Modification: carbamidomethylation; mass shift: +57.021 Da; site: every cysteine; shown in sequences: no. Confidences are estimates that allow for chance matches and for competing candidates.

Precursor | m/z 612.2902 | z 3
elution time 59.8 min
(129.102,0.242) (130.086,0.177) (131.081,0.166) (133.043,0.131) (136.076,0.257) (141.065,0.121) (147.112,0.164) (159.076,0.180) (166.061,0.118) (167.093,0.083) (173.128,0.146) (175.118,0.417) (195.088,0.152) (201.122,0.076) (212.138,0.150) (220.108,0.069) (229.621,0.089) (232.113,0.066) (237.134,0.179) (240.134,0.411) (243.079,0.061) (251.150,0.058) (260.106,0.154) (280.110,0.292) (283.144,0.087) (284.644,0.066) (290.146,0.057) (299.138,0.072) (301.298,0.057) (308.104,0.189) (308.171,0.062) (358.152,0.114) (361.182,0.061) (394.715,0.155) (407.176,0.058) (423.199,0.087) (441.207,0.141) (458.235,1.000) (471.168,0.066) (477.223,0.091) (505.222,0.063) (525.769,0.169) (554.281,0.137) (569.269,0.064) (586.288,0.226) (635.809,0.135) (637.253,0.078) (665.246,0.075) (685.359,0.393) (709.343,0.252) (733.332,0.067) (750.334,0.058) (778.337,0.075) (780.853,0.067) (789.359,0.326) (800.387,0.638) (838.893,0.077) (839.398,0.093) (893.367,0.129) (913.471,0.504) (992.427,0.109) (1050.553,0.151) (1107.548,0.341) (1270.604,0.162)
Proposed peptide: GTVCFYGHLDVQPADR [confident, 99%]
Precursor mass error: +1.1 ppm
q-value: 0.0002
Protein: Beta-Ala-His dipeptidase (CNDP1, Q96KN2)
Taxon: Homo sapiens
Precursor neutral mass: 1833.849 Da
Order taken from the database: G1-T2
Annotation:
(129.102,0.242) [none] (130.086,0.177) [none] (131.081,0.166) [a2] (133.043,0.131) [Imm-C(cam)] (136.076,0.257) [Imm-Y] (141.065,0.121) [b2-H2O] (147.112,0.164) [none] (159.076,0.180) [b2] (166.061,0.118) [none] (167.093,0.083) [int. GH-CO] (173.128,0.146) [int. TV-CO] (175.118,0.417) [y1] (195.088,0.152) [int. GH] (201.122,0.076) [int. TV] (212.138,0.150) [none] (220.108,0.069) [none] (229.621,0.089) [y4(2+)] (232.113,0.066) [int. VC-CO] (237.134,0.179) [none] (240.134,0.411) [b3-H2O] (243.079,0.061) [none] (251.150,0.058) [int. HL] (260.106,0.154) [int. VC] (280.110,0.292) [int. CF-CO] (283.144,0.087) [none] (284.644,0.066) [y5-H2O(2+)] (290.146,0.057) [y2] (299.138,0.072) [none] (301.298,0.057) [none] (308.104,0.189) [int. CF] (308.171,0.062) [int. GHL] (358.152,0.114) [int. YGH] (361.182,0.061) [y3] (394.715,0.155) [none] (407.176,0.058) [int. VCF] (423.199,0.087) [int. GHLD] (441.207,0.141) [y4-NH3] (458.235,1.000) [y4] (471.168,0.066) [int. CFY] (477.223,0.091) [none] (505.222,0.063) [none] (525.769,0.169) [y9(2+)] (554.281,0.137) [y10(2+)] (569.269,0.064) [y5-NH3] (586.288,0.226) [y5] (635.809,0.135) [y11(2+)] (637.253,0.078) [none] (665.246,0.075) [none] (685.359,0.393) [y6] (709.343,0.252) [y12(2+)] (733.332,0.067) [none] (750.334,0.058) [none] (778.337,0.075) [none] (780.853,0.067) [y13-NH3(2+)] (789.359,0.326) [y13(2+)] (800.387,0.638) [y7] (838.893,0.077) [y14(2+)] (839.398,0.093) [y14(2+) M+1] (893.367,0.129) [none] (913.471,0.504) [y8] (992.427,0.109) [none] (1050.553,0.151) [none] (1107.548,0.341) [y10] (1270.604,0.162) [y11]

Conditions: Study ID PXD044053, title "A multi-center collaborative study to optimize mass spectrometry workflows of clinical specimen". Derived from Homo sapiens. Enzymatic digestion was performed using trypsin. Note that fragmentation was by HCD.